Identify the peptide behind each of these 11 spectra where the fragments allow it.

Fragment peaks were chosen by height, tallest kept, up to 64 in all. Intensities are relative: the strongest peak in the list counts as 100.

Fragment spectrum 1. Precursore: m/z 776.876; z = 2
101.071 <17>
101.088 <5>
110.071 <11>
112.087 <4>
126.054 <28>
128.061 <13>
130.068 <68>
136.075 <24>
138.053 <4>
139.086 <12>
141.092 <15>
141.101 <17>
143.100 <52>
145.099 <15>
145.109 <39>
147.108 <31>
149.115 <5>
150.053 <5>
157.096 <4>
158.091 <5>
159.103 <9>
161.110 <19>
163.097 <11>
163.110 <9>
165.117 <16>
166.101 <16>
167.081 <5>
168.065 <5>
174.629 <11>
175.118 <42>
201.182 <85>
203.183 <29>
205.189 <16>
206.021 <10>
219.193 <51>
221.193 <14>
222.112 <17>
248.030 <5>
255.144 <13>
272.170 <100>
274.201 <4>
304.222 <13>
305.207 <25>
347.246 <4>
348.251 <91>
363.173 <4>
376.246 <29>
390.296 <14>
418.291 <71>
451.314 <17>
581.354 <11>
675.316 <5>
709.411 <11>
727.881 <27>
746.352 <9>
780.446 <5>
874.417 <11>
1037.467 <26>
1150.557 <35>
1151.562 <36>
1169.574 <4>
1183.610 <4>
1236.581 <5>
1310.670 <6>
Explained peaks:
- 101.07: imm(Q)
- 112.09: imm(R-NH3)
- 136.08: imm(Y)
- 158.09: y1-NH3
- 175.12: y1
- 255.14: y2-NH3
- 272.17: y2
- 305.21: whole tag
- 390.30: a1
- 418.29: b1
- 581.35: b2
- 675.32: y6-H3PO4
- 709.41: b3
- 727.88: p-H3PO4 2+
- 746.35: y7-H3PO4
- 780.45: b4
- 874.42: y8-H3PO4
- 1037.47: y9-H3PO4
Rank 1: [+304.2054]-LYQAGNYS[+79.9663]PR (confident, 99%)

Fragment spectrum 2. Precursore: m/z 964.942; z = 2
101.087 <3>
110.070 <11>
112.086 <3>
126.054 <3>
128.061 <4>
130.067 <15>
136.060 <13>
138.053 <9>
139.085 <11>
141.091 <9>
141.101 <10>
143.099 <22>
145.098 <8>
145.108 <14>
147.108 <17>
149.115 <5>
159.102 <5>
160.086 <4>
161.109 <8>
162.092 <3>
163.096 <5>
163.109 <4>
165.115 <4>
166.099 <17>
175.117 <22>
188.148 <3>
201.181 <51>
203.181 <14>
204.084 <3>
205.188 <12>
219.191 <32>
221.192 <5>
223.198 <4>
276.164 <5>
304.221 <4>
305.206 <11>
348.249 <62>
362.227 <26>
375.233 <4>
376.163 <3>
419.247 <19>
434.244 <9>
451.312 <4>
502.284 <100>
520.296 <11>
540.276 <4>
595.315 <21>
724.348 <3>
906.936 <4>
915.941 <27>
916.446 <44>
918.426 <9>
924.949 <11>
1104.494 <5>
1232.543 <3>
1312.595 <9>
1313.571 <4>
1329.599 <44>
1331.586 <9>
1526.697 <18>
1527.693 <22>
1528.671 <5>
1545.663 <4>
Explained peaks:
- 110.07: imm(H)
- 112.09: imm(R-NH3)
- 175.12: y1
- 276.16: y2
- 362.23: b1
- 375.23: y3
- 419.25: b2
- 502.28: b3-H3PO4
- 520.30: y4-H2O
- 595.32: y5
- 724.35: y6
- 915.94: p-H3PO4 2+
- 916.45: p-H3PO4 2+ isotope
- 918.43: y8
- 1104.49: y10
- 1232.54: y12
- 1312.60: y13-NH3
- 1329.60: y13
Rank 1: [+304.2054]-GGT[+79.9663]PGAGEGHEGYVTR (confident, 99%)

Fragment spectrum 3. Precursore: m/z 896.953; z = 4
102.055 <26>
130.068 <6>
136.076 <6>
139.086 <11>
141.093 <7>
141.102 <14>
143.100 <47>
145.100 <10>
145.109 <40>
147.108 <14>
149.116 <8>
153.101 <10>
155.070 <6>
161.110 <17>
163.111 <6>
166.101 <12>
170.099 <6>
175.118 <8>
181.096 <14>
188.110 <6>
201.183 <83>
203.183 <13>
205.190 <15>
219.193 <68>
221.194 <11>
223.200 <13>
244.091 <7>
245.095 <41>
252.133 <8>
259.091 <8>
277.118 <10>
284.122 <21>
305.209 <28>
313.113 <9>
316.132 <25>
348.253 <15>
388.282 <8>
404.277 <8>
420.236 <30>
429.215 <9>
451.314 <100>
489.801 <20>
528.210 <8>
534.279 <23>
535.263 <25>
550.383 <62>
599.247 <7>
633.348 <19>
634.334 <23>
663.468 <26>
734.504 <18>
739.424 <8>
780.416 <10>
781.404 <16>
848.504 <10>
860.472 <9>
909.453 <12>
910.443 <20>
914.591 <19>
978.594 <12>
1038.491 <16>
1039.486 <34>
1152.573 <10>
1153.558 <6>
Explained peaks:
- 102.06: imm(E)
- 244.09: int(GEG)
- 284.12: int(PAD)
- 305.21: whole tag
- 316.13: int(PM[+15.9949]A)
- 429.22: int(PM[+15.9949]AL)
- 451.31: y1
- 489.80: y6 2+
- 528.21: int(PADPM[+15.9949])
- 534.28: b2
- 550.38: y2
- 599.25: int(PADPM[+15.9949]A)
- 633.35: b3
- 663.47: y3
- 734.50: y4
- 780.42: b4
- 909.45: b5
- 914.59: y6-CH4SO
- 978.59: y6
- 1038.49: b6
Rank 1: [+304.2054]-NDVFEELNES[+79.9663]GEGSK[+304.2054]PADPM[+15.9949]ALVK[+304.2054] (tentative, 60%); or [+304.2054]-NDVFEELNESGEGS[+79.9663]K[+304.2054]PADPM[+15.9949]ALVK[+304.2054] (doubtful, 30%)
The doubt is over which residue is modified.

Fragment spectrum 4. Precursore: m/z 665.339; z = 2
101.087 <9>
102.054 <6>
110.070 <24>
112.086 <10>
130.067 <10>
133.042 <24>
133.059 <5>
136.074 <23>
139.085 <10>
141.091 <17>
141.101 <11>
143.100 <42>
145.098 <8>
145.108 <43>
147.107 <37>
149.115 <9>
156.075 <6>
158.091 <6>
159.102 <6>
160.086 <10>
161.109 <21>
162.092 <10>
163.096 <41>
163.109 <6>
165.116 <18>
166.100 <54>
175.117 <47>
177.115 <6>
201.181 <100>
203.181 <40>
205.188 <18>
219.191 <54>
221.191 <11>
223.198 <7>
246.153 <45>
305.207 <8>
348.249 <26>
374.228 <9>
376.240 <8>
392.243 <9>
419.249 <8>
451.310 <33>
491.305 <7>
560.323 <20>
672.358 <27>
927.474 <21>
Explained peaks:
- 102.05: imm(E)
- 112.09: imm(R-NH3)
- 158.09: y1-NH3
- 175.12: y1
- 246.15: y2
- 305.21: whole tag
- 392.24: b1
- 491.31: b2
- 560.32: b3-H3PO4
- 672.36: y6
Rank 1: [+304.2054]-SVS[+79.9663]PTVEAR (fairly confident, 90%)

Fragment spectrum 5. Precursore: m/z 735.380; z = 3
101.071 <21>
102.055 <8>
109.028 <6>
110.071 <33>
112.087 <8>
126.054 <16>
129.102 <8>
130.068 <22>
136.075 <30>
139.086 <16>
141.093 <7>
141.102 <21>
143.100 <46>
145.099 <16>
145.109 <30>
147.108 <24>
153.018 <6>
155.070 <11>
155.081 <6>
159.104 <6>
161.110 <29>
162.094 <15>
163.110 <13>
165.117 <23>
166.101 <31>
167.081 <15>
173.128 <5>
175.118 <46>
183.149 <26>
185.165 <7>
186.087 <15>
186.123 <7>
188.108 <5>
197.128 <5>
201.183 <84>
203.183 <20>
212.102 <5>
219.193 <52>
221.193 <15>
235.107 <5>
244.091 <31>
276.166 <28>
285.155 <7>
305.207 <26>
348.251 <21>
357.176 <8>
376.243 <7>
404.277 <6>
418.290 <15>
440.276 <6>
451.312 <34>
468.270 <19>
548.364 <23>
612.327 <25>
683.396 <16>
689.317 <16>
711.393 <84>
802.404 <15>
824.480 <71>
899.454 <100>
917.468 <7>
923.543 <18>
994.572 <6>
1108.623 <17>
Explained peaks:
- 101.07: imm(Q)
- 102.06: imm(E)
- 112.09: imm(R-NH3)
- 136.08: imm(Y)
- 175.12: y1
- 276.17: y2
- 285.16: int(VAN)
- 440.28: a1
- 468.27: b1
- 612.33: b3
- 683.40: a4
- 689.32: y6-H3PO4
- 711.39: b4
- 802.40: y7-H3PO4
- 824.48: b5
- 899.45: y8-H3PO4
- 923.54: b6
- 994.57: b7
- 1108.62: b8
Rank 1: [+304.2054]-YSGVLVANVPLSQS[+79.9663]ETR (leaning, 70%); or [+304.2054]-YSGVLVANVPLS[+79.9663]QSETR (doubtful, 25%)
The doubt is over which residue is modified.

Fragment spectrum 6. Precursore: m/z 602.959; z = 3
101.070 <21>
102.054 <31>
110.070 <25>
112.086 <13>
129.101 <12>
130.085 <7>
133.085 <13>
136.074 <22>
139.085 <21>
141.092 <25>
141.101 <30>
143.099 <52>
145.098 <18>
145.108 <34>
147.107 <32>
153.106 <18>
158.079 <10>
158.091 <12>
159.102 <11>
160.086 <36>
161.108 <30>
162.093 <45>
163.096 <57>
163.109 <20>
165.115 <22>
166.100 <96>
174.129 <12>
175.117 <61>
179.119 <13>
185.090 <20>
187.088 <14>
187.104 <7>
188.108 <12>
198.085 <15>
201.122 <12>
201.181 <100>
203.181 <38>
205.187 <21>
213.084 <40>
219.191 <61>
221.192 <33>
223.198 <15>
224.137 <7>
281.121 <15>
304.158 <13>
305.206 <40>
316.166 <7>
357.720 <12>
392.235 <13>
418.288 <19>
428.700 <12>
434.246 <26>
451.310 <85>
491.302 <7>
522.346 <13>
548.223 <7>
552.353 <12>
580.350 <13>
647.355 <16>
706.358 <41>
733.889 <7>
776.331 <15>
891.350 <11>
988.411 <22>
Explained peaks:
- 102.05: imm(E)
- 112.09: imm(R-NH3)
- 158.09: y1-NH3
- 175.12: y1
- 304.16: y2
- 305.21: whole tag
- 434.25: b1
- 548.22: y4
- 706.36: b4
- 776.33: y6
- 891.35: y7
- 988.41: y8
Rank 1: [+304.2054]-ENTGLPDLDDEER (fairly confident, 90%)

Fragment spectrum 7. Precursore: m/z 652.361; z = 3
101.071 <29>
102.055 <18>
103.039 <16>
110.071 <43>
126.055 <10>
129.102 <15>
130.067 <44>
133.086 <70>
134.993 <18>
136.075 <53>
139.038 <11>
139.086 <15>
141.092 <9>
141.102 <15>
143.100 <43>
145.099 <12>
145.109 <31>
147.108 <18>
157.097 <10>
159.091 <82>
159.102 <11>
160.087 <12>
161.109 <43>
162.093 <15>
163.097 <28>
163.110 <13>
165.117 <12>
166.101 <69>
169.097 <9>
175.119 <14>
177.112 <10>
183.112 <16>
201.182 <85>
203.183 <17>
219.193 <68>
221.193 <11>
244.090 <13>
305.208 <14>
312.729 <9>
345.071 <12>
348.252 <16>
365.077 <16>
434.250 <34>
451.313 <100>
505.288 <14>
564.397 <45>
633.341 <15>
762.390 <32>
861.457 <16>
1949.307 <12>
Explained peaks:
- 101.07: imm(Q)
- 102.06: imm(E)
- 159.09: imm(W)
- 305.21: whole tag
- 434.25: b1
- 451.31: y1
- 505.29: b2
- 564.40: y2
- 633.34: b3
- 762.39: b4
- 861.46: b5
Rank 1: [+304.2054]-EAQEVTNEWLK[+304.2054] (confident, 99%)

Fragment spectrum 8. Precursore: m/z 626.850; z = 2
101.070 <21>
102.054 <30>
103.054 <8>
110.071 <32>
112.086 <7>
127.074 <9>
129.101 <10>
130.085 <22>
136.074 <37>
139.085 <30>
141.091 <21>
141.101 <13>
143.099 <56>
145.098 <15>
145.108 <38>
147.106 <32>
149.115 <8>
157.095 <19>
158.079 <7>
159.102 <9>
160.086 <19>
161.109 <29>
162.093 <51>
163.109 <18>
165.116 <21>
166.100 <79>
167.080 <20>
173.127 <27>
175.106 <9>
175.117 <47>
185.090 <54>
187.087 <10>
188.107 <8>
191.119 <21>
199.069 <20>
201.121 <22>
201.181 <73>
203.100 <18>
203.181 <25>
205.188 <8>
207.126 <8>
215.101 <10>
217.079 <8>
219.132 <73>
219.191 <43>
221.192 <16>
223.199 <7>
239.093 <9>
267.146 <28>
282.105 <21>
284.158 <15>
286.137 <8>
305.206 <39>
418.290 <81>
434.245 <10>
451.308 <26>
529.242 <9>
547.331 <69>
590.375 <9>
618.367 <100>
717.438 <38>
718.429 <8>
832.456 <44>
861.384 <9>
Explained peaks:
- 102.05: imm(E)
- 201.12: y2-H2O
- 219.13: y2
- 286.14: int(AVD)
- 305.21: whole tag
- 418.29: b1
- 547.33: b2
- 590.38: a3
- 618.37: b3
- 717.44: b4
- 832.46: b5
Rank 1: [+304.2054]-IEAVDTTTV (confident, 99%)

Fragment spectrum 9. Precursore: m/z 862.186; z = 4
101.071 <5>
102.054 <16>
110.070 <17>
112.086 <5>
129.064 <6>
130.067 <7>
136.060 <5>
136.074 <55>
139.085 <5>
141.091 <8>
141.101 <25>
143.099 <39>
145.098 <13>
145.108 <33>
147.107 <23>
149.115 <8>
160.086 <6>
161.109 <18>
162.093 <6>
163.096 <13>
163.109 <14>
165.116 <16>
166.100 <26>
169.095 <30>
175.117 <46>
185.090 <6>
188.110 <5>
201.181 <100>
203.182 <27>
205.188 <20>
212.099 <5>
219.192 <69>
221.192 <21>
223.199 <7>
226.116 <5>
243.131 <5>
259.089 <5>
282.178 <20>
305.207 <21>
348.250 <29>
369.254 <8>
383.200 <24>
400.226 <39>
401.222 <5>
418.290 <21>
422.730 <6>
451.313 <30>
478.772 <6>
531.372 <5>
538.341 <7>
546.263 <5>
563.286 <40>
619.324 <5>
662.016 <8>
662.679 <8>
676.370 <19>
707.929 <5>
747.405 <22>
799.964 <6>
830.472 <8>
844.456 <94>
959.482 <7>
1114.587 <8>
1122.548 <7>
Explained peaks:
- 101.07: imm(Q)
- 102.05: imm(E)
- 112.09: imm(R-NH3)
- 136.07: imm(Y)
- 175.12: y1
- 282.18: int(PAL)
- 305.21: whole tag
- 369.25: b1 2+
- 383.20: y3-NH3
- 400.23: y3
- 422.73: y7 2+
- 546.26: y4-NH3
- 563.29: y4
- 676.37: y5
- 747.41: y6
- 844.46: y7
- 959.48: y8
- 1122.55: y9
Rank 1: [+304.2054]-K[+304.2054]K[+304.2054]ENDS[+79.9663]EEELEYDPALYPQR (fairly confident, 85%); or none of these (doubtful, 15%)

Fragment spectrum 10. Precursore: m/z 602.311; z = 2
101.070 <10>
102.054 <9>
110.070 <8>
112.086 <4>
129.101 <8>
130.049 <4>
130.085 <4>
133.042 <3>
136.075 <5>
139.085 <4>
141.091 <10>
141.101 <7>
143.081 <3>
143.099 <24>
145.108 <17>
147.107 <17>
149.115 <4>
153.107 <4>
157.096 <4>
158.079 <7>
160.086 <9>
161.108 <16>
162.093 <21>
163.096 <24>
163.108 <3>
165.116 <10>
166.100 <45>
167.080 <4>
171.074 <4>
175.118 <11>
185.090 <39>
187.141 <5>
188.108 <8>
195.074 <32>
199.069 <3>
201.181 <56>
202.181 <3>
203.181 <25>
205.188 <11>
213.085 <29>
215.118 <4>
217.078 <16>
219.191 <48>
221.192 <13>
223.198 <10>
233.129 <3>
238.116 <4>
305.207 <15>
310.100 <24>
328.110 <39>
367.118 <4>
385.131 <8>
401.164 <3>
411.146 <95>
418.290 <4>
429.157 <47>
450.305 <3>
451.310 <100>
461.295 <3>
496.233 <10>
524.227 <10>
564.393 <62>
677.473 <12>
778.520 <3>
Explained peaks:
- 102.05: a1
- 130.05: b1
- 213.09: b2-H3PO4
- 305.21: whole tag
- 328.11: b3-H3PO4
- 429.16: b4-H3PO4
- 451.31: y1
- 564.39: y2
- 677.47: y3
- 778.52: y4
Rank 1: [+42.0106]-ST[+79.9663]DTLIK[+304.2054] (leaning, 75%); or [+42.0106]-S[+79.9663]TDTLIK[+304.2054] (doubtful, 25%)
The doubt is over which residue is modified.

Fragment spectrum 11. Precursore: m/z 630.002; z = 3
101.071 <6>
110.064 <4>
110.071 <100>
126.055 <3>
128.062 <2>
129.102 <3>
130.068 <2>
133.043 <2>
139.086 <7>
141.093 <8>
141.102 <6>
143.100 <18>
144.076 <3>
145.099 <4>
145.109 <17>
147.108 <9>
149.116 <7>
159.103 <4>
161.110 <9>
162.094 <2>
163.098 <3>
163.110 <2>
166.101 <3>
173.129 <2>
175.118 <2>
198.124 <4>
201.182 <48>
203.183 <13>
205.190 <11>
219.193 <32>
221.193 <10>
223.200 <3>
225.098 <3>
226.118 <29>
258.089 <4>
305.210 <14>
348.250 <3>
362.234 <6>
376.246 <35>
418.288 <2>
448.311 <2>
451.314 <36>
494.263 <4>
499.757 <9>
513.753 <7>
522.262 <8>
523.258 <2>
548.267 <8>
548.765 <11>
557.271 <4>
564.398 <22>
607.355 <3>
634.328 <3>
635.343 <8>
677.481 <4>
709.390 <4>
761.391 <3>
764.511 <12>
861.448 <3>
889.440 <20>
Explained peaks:
- 101.07: imm(Q)
- 110.07: imm(H)
- 133.04: imm(C(cam))
- 305.21: whole tag
- 362.23: b1
- 451.31: y1
- 494.26: a2
- 513.75: b7-H3PO4 2+
- 522.26: b2
- 557.27: b8-H3PO4 2+
- 564.40: y2
- 607.36: a3
- 635.34: b3
- 677.48: y3
- 761.39: b5-H3PO4
- 764.51: y4
- 889.44: b6-H3PO4
Rank 1: [+304.2054]-GC[+57.0215]LGS[+79.9663]QHSIIK[+304.2054] (confident, 99%)

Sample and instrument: In terms of species, the sample is from Drosophila melanogaster. The study asks how Wolbachia (wMel) infection changes the phosphoproteome of the male reproductive system of Drosophila melanogaster, in relation to spermatogenesis. Male reproductive systems from Wolbachia-infected flies and uninfected (Wolbachia-free) flies were compared in three biological replicates each using iTRAQ labelling and phosphopeptide enrichment. Sample conditions: material: male reproductive system (testis, accessory gland, ejaculatory duct, ejaculatory bulb); extract: TiO2 phosphopeptide enrichment; mixed conditions: Wolbachia wMel-infected and uninfected males, 3 replicates each. The sample was digested using trypsin. Mass spectrometer: Q Exactive HF. Fragmentation method: HCD.